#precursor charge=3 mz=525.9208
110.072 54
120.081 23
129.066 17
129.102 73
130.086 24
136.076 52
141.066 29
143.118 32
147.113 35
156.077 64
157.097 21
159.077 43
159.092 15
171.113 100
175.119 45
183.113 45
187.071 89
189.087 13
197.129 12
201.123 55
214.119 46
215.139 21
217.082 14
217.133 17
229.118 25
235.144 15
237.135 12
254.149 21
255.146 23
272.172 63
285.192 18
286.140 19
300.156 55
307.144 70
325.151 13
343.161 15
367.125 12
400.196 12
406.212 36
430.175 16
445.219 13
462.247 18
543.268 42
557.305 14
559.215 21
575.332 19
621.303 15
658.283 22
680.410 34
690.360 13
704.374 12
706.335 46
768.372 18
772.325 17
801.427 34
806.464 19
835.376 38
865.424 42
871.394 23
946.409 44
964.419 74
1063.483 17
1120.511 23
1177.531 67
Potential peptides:
- LGEVGGVEEYHVC[Carbamidomethyl]K - 99%
Mods: carbamidomethylation on C13
Calculated mass: 1574.7399 Da
Error: +0.4 ppm
Bonds covered: 12 of 13
Measured neutral mass: 1574.741 Da
Cleavage: one end was not made by the enzyme
Annotated peaks:
110.072 54 (immonium H)
120.081 23 (unknown)
129.066 17 (unknown)
129.102 73 (y1-18)
130.086 24 (y1-17)
136.076 52 (immonium Y)
141.066 29 (unknown)
143.118 32 (a2)
147.113 35 (y1)
156.077 64 (unknown)
157.097 21 (unknown)
159.077 43 (unknown)
159.092 15 (unknown)
171.113 100 (b2)
175.119 45 (unknown)
183.113 45 (unknown)
187.071 89 (unknown)
189.087 13 (unknown)
197.129 12 (unknown)
201.123 55 (unknown)
214.119 46 (internal VGG)
215.139 21 (unknown)
217.082 14 (unknown)
217.133 17 (unknown)
229.118 25 (unknown)
235.144 15 (unknown)
237.135 12 (unknown)
254.149 21 (unknown)
255.146 23 (unknown)
272.172 63 (unknown)
285.192 18 (unknown)
286.140 19 (internal GEV)
300.156 55 (b3)
307.144 70 (y2)
325.151 13 (unknown)
343.161 15 (internal GEVG)
367.125 12 (unknown)
400.196 12 (internal YHV)
406.212 36 (y3)
430.175 16 (internal EYH)
445.219 13 (unknown)
462.247 18 (unknown)
543.268 42 (y4)
557.305 14 (unknown)
559.215 21 (internal EEYH)
575.332 19 (unknown)
621.303 15 (unknown)
658.283 22 (unknown)
680.410 34 (unknown)
690.360 13 (unknown)
704.374 12 (unknown)
706.335 46 (y5)
768.372 18 (unknown)
772.325 17 (unknown)
801.427 34 (unknown)
806.464 19 (unknown)
835.376 38 (y6)
865.424 42 (unknown)
871.394 23 (unknown)
946.409 44 (y7-18)
964.419 74 (y7)
1063.483 17 (y8)
1120.511 23 (y9)
1177.531 67 (y10)

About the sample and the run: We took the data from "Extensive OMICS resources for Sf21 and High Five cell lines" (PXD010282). Organisms in this study: Spodoptera frugiperda and Trichoplusia ni. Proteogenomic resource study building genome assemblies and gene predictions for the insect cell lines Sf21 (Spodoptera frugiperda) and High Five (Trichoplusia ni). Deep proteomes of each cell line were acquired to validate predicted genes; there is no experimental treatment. Recorded for this sample: strain: Sf21; material: cells; extract: tryptic peptides, high pH reversed-phase prefractionated; method: MaxQuant Andromeda peak list, HCD FTMS. enzyme=trypsin. These are deconvoluted peaks, so an ion of higher charge, the precursor included, can appear at its 1+ m/z.